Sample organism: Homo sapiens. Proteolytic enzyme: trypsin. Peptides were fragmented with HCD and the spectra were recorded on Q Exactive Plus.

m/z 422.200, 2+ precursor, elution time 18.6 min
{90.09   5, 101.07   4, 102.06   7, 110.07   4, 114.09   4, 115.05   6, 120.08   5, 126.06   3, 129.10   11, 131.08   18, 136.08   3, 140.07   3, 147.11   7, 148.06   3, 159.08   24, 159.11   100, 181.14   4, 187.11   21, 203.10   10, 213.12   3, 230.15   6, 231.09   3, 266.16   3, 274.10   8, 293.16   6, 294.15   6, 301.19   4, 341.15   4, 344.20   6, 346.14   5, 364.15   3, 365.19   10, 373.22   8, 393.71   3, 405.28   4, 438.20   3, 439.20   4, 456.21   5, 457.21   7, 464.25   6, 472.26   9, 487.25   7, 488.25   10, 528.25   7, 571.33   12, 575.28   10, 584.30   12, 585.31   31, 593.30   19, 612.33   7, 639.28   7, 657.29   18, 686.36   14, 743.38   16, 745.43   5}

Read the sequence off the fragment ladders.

The precursor has m/z 422.200 and charge 2+, which gives a neutral mass of 842.385 Da.

The y series is read from the C-terminus and starts from water plus a proton (19.018):
y1 147.11: +128.09 = K
y2 294.15: +147.04 = M(+15.99)
y3 365.19: +71.04 = A
y4 528.25: +163.06 = Y
y5 657.29: +129.04 = E
Interval from the last y ion to the full peptide (MH+): 186.10 = a gap (could be S + V, in either order)

These steps get as far as (186.10 Da)EYAM[Oxidation]K, leaving the gaps open.

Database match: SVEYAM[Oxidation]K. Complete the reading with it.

186.10 = SV (calculated 186.100)
The whole peptide comes to 842.384 Da, against 842.385 measured.

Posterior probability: 99%
Ion assignments:
- 147.11: y1+
- 294.15: y2+
- 365.19: y3+
- 528.25: y4+
- 657.29: y5+
- 187.11: b2+
- 129.10: y1-H2O+
- 230.15: y2-CH4SO+
- 301.19: y3-CH4SO+
- 464.25: y4-CH4SO+
- 593.30: y5-CH4SO+
- 639.28: y5-H2O+
- 159.11: a2+
- 346.14: int. EYA-H2O
- 364.15: int. EYA
- 102.06: imm(E)
- 136.08: imm(Y)